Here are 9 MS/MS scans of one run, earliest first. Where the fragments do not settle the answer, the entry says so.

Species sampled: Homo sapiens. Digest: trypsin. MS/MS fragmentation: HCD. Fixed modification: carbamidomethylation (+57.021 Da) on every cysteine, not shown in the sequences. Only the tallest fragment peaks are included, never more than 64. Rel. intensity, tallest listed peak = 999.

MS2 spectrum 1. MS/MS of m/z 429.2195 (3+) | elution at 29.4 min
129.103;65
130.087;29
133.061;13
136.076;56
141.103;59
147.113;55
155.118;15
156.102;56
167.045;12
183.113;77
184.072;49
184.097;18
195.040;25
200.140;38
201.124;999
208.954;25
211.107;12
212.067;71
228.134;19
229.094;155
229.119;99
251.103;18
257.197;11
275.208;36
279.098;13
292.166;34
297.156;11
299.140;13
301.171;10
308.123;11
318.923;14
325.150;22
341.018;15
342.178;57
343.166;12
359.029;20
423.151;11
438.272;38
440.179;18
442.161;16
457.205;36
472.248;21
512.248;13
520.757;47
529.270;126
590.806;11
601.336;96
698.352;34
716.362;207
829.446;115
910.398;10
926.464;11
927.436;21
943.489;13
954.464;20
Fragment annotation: y1-H2O = 129.10, y1-NH3 = 130.09, immonium Y = 136.08, y1 = 147.11, internal-IN-CO = 200.14, a2 = 201.12, b2-H2O = 211.11, internal-IN = 228.13, internal-NN = 229.09, b2 = 229.12, internal-DY-CO = 251.10, y2-H2O = 257.20, y2 = 275.21, internal-DY = 279.10, internal-YK = 292.17, y4++ = 301.17, b3-H2O = 325.15, internal-INN = 342.18, b3 = 343.17, y3 = 438.27, b4-NH3 = 440.18, internal-DYY = 442.16, b4 = 457.21, y7++ = 472.25, y8-NH3++ = 520.76, y8++ = 529.27, y4 = 601.34, y5-H2O = 698.35, y5 = 716.36, y6 = 829.45, y7-NH3 = 926.46, y7 = 943.49
Matches:
- DINNIDYYKK (confidence 99%)
Formula: C58H88N14O19
Error: +1.3 ppm
Explained intensity: 81%
Source protein: Fibroblast growth factor receptor 2 (FGFR2, P21802)
Protein's organism: Homo sapiens
Precursor neutral mass: 1284.637 Da
Order not fixed by the main ion series: D1-I2

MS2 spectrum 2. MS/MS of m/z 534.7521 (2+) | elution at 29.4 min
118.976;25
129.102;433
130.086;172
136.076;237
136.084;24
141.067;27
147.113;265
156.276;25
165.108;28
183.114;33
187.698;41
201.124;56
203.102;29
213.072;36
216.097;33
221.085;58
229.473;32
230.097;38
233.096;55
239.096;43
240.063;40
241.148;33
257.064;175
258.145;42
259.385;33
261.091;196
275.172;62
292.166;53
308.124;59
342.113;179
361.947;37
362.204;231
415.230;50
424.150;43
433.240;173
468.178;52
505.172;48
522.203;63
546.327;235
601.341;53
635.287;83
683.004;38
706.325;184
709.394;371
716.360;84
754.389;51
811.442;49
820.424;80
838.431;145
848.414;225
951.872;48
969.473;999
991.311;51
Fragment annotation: y1-H2O = 129.10, y1-NH3 = 130.09, immonium Y = 136.08, y1 = 147.11, b2-H2O = 213.07, internal-SQ = 216.10, internal-ME-CO = 233.10, y2-NH3 = 258.15, internal-ME = 261.09, y2 = 275.17, b3-H2O = 342.11, y3 = 362.20, y4-H2O = 415.23, y4 = 433.24, b4-H2O = 505.17, y5 = 546.33, y6 = 709.39, y7-H2O = 820.42, y7 = 838.43, y8 = 969.47
Matches:
- [Acetyl]-GMEYLASQK (confidence 90%)
Formula: C46H73N11O16S
Error: -5.7 ppm
Explained intensity: 68%
Precursor neutral mass: 1067.490 Da
Order not fixed by the main ion series: none

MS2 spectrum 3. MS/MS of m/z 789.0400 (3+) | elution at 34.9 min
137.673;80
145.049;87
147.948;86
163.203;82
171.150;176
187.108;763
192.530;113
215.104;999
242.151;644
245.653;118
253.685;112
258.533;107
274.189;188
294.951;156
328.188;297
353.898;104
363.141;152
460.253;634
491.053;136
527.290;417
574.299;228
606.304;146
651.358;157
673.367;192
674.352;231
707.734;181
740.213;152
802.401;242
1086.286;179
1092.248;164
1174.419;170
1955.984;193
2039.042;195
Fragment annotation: a2 = 187.11, b2 = 215.10, internal-LQ = 242.15, y2 = 274.19, b3 = 328.19, y4 = 460.25, b5 = 527.29, y5 = 574.30, y6 = 673.37, y7 = 802.40
Matches:
- DVLQAAAAEHQDQ[Deamidated]GQEVNGEVR (confidence 35%)
- DVLQAAAAEHQ[Deamidated]DQGQEVNGEVR (confidence 25%)
- DVLQAAAAEHQDQGQ[Deamidated]EVNGEVR (confidence 20%)
Precursor neutral mass: 2364.098 Da

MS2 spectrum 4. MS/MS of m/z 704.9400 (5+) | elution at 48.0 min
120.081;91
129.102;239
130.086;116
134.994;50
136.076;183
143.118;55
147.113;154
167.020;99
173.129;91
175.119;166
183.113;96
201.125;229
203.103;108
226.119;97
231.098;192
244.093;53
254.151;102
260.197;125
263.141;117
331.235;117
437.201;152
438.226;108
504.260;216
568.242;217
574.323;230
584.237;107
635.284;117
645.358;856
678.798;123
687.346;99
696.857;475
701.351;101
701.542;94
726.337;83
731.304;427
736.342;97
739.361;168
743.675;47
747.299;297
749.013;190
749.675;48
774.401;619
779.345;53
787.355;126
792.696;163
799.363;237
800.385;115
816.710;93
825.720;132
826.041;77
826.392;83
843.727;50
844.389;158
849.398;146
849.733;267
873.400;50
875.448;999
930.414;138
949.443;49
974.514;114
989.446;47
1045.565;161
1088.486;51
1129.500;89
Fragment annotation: immonium F = 120.08, y1-H2O = 129.10, y1-NH3 = 130.09, y1 = 147.11, internal-SL-CO = 173.13, internal-SL-H2O = 183.11, internal-SL = 201.13, internal-ET-CO = 203.10, internal-ET = 231.10, internal-NE = 244.09, y2 = 260.20, y3 = 331.24, y8++ = 438.23, y5 = 574.32, b10++ = 635.28, y6 = 645.36, b11++ = 678.80, b12-H2O++ = 726.34, b18+++ = 749.01, y7 = 774.40, b19+++ = 792.70, b13++ = 799.36, b20+++ = 825.72, b21+++ = 849.40, b21+++ M+1 = 849.73, y8 = 875.45, b15++ = 930.41, y9 = 974.51, y10 = 1045.57
Matches:
- ERDEMETHLQSLQFDKEQMVAVTEANEALK picked at isotope +1 (confidence 80%)
- ERDEMETHLQSLQFDKEQ[Deamidated]MVAVTEANEALK (confidence 10%)
Source protein: Golgin subfamily A member 3 (GOLGA3, Q08378)
Protein's organism: Homo sapiens
Precursor neutral mass: 3519.664 Da (M+1 peak)

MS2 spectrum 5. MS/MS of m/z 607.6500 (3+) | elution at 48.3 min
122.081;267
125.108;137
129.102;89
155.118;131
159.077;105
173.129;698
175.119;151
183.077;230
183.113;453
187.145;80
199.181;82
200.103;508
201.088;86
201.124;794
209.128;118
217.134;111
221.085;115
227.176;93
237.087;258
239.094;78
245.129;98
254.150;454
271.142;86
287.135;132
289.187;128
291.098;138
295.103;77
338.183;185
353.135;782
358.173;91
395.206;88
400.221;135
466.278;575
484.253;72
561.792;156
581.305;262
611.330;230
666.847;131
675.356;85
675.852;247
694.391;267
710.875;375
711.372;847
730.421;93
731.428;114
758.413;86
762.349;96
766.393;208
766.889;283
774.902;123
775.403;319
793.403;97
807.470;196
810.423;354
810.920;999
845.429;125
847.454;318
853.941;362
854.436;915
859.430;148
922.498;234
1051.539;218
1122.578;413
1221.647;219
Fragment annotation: internal-SA = 159.08, a2 = 173.13, y1 = 175.12, b2-H2O = 183.11, internal-IL-CO = 199.18, internal-AQ = 200.10, internal-AQ[Deamidated] = 201.09, b2 = 201.12, internal-IL = 227.18, b3-H2O = 254.15, internal-AQA = 271.14, internal-SAQ = 287.14, y2 = 338.18, internal-SAQA = 358.17, b4 = 400.22, y3 = 466.28, y9++ = 561.79, y4 = 581.31, y10++ = 611.33, y11-H2O++ = 666.85, y11++ = 675.85, y5 = 694.39, y12++ = 711.37, y13-H2O++ = 766.39, y13-NH3++ = 766.89, y13++ = 775.40, y6 = 807.47, y14++ = 810.92, y15-H2O++ = 845.43, y15++ = 854.44, y7 = 922.50, y8 = 1051.54, y9 = 1122.58, y10 = 1221.65
Matches:
- LSAQAQ[Deamidated]VAEDILDKYR (confidence 70%)
- LSAQAQVAEDILDKYR picked at isotope +1 (confidence 20%)
- LSAQ[Deamidated]AQVAEDILDKYR (confidence 10%)
Source protein: GTPase-activating protein and VPS9 domain-containing protein 1 (GAPVD1, Q14C86)
Protein's organism: Homo sapiens
Precursor neutral mass: 1819.928 Da

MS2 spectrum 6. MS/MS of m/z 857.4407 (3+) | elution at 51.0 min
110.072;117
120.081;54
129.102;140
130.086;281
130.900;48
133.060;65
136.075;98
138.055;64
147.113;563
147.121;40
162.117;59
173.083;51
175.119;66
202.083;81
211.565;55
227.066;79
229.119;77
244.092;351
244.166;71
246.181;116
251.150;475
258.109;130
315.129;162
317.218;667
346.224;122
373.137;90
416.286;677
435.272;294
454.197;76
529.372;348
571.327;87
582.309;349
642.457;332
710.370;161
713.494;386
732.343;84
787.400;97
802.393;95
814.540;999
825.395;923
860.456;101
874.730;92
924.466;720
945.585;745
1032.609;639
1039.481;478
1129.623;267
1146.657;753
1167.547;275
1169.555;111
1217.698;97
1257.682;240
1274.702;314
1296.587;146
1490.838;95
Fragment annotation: immonium H = 110.07, y1-H2O = 129.10, y1-NH3 = 130.09, y1 = 147.11, internal-NS = 202.08, internal-DQ = 244.09, y2 = 246.18, b2 = 251.15, internal-QE = 258.11, internal-QEG = 315.13, y3 = 317.22, b3-H2O = 346.22, internal-DQE = 373.14, y4 = 416.29, b4 = 435.27, y5 = 529.37, b5 = 582.31, y6 = 642.46, b7 = 710.37, y7 = 713.49, y8 = 814.54, b8 = 825.40, b9 = 924.47, y9 = 945.59, y10 = 1032.61, b10 = 1039.48, y11-NH3 = 1129.62, y11 = 1146.66, b11 = 1167.55, y12 = 1217.70, y13-NH3 = 1257.68, y13 = 1274.70, b12 = 1296.59
Matches:
- HLLAM[Oxidation]GADVDQEGANSMTALIVAVK (confidence 99%)
Formula: C109H184N30O37S2
Error: +4.8 ppm
Explained intensity: 88%
Source protein: Kinase D-interacting substrate of 220 kDa (KIDINS220, Q9ULH0)
Protein's organism: Homo sapiens
Precursor neutral mass: 2569.300 Da
Order not fixed by the main ion series: H1-L2, L3-A4, G6-A7

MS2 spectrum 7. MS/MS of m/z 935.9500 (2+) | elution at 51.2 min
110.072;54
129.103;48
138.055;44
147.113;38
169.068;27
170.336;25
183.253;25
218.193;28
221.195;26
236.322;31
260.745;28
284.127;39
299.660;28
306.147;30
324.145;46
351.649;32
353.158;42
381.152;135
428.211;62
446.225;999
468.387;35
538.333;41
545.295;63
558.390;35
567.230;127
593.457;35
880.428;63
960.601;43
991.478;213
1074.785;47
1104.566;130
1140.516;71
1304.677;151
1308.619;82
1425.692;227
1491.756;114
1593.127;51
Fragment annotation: immonium H = 110.07, y1-H2O = 129.10, y1 = 147.11, internal-HW = 324.15, a3 = 353.16, b3 = 381.15, y4-H2O = 428.21, y4 = 446.23, y5 = 545.30, b4 = 567.23, b7 = 880.43, y9 = 991.48, y10 = 1104.57, b9 = 1140.52, y12 = 1304.68, b12 = 1425.69
Matches:
- N[Deamidated]QHWSLIMESVVPSDK (confidence 70%)
- NQ[Deamidated]HWSLIMESVVPSDK (confidence 25%)
Source protein: Fibroblast growth factor receptor 2 (FGFR2, P21802)
Protein's organism: Homo sapiens
Precursor neutral mass: 1869.885 Da

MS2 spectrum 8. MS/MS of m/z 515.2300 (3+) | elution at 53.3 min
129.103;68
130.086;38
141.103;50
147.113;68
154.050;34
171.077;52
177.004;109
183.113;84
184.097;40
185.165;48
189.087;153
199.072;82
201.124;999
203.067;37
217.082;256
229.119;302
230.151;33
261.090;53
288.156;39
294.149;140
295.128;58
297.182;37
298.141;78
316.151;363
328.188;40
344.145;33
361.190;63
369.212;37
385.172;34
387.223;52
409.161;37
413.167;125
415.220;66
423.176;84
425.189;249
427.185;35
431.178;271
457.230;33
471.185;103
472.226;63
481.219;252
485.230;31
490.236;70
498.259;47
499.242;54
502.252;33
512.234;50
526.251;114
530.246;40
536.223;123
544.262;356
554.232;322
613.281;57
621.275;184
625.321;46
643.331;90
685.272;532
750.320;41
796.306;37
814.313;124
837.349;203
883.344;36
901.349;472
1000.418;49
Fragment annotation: y1-H2O = 129.10, y1-NH3 = 130.09, y1 = 147.11, internal-SE-CO = 189.09, internal-SE-H2O = 199.07, a2 = 201.12, internal-SD = 203.07, internal-SE = 217.08, b2 = 229.12, y2-CH4SO = 230.15, internal-EM = 261.09, a3 = 288.16, y2 = 294.15, b3-H2O = 298.14, b3 = 316.15, internal-DLV = 328.19, y3-CH4SO = 361.19, b4-H2O = 413.17, internal-SDLV = 415.22, y3 = 425.19, b4 = 431.18, y4-CH4SO = 490.24, b5-H2O = 526.25, y4-H2O = 536.22, b5 = 544.26, y4 = 554.23, y5-CH4SO = 621.28, b6-H2O = 625.32, b6 = 643.33, y5 = 685.27, y6-CH4SO = 750.32, y6-H2O = 796.31, y6 = 814.31, y7-CH4SO = 837.35, y7-H2O = 883.34, y7 = 901.35, y8 = 1000.42
Matches:
- DLSDLVSEMEMM[Oxidation]K (confidence 95%)
Formula: C62H106N14O25S3
Error: +4.3 ppm
Explained intensity: 80%
Precursor neutral mass: 1542.668 Da
Order not fixed by the main ion series: D1-L2

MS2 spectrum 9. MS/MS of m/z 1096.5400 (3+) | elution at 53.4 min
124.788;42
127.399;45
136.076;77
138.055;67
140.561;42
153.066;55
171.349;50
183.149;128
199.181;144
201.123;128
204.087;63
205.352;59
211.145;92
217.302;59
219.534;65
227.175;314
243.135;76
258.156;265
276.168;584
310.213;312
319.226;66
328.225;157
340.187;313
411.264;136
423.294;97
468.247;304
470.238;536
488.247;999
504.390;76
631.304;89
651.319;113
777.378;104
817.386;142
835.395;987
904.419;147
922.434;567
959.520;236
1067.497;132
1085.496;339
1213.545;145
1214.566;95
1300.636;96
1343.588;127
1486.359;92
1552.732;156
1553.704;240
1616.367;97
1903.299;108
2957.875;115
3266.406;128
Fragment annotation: immonium Y = 136.08, internal-PL-CO = 183.15, a2 = 199.18, internal-LS = 201.12, internal-PL = 211.15, b2 = 227.18, internal-LE = 243.14, y2-H2O = 258.16, y2 = 276.17, b3-H2O = 310.21, b3 = 328.23, internal-PLE = 340.19, b4-H2O = 423.29, internal-QPLE = 468.25, y4-H2O = 470.24, y4 = 488.25, y5 = 651.32, y7-H2O = 817.39, y7 = 835.40, y8-H2O = 904.42, y8 = 922.43, y9-H2O = 1067.50, y9 = 1085.50, y10 = 1213.55, y13 = 1552.73
Matches:
- ILTLTTNEEYLDLSQPLEQYSPSYPDTR picked at isotope +1 (confidence 85%)
Formula: C146H224N34O52
Explained intensity: 76%
Source protein: Fibroblast growth factor receptor 2 (FGFR2, P21802)
Protein's organism: Homo sapiens
Precursor neutral mass: 3286.598 Da (M+1 peak)
Order not fixed by the main ion series: L4-Q15, P16-E18, P22-S23, P25-D26, T27-R28